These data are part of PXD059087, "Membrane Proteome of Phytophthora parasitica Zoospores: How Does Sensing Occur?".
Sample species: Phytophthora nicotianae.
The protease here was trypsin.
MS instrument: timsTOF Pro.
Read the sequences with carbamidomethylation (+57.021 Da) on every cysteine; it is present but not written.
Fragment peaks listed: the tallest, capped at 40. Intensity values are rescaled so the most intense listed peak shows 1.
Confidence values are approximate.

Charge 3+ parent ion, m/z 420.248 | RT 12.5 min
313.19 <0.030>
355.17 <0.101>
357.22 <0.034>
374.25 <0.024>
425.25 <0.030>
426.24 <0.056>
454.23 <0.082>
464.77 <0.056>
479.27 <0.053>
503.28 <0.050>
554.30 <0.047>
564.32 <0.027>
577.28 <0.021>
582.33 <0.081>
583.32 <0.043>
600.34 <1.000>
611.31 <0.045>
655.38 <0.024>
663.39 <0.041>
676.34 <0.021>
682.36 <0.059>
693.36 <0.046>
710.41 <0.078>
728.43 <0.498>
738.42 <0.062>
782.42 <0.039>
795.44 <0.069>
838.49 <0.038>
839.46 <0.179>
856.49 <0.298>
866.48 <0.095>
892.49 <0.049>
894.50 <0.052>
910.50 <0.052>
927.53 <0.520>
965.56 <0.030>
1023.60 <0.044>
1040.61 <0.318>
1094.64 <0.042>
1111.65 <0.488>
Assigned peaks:
- 374.25: y3 +QVK
- 503.28: y4 +E
- 600.34: y5 +P
- 728.43: y6 +K
- 856.49: y7 +Q
- 927.53: y8 +A
- 1040.61: y9 +L
- 1111.65: y10 +A
- 357.22: y3-NH3
- 582.33: y5-H2O
- 583.32: y5-NH3
- 838.49: y7-H2O
- 839.46: y7-NH3
- 910.50: y8-NH3
- 313.19: int(LAQ)
- 355.17: int(PEQ)
Best match: FALAQKPEQVK (0.99)
Formula: C58H95N15O16; Matched intensity: 76%; Neutral mass: 1257.722 Da; Order taken from the database: Q9-K11